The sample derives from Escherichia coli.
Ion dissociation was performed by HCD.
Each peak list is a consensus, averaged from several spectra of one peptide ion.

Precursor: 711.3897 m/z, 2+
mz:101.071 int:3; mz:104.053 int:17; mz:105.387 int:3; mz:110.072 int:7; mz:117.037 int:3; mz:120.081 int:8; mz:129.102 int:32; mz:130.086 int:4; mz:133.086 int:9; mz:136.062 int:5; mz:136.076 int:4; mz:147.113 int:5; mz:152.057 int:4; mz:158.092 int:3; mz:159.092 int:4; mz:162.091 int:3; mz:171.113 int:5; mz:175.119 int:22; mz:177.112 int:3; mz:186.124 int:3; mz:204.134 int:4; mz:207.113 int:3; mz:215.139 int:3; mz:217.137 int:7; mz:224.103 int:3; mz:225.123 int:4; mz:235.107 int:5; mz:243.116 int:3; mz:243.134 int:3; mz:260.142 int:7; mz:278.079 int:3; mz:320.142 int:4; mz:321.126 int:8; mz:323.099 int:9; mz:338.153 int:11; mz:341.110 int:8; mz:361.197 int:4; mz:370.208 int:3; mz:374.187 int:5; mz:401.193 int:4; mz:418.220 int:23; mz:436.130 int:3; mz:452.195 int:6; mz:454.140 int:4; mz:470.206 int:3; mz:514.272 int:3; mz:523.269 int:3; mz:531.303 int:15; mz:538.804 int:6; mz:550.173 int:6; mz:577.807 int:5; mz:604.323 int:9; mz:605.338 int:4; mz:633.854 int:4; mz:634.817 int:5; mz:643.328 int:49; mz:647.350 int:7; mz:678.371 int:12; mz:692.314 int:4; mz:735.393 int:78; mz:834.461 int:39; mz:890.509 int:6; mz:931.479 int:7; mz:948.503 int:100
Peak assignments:
* 948.503 = y8
* 735.393 = y6
* 834.461 = y7
* 418.220 = y3
* 175.119 = y1
* 104.053 = M immonium
* 531.303 = y4
* 678.371 = y5
* 604.323 = y10(2+)
* 120.081 = F immonium
* 931.479 = y8-17
* 260.142 = internal MK
* 538.804 = y9(2+)
* 374.187 = internal MKN
* 171.113 = internal IG
* 159.092 = W immonium
* 361.197 = y2
* 401.193 = y3-17
* 215.139 = b2
* 158.092 = y1-17
* 514.272 = y4-17
Possible peptides: {"TLMKNVGFIGWR": "99%"}
Calculated monoisotopic mass: 1420.7649 Da
Share of listed intensity explained: 58%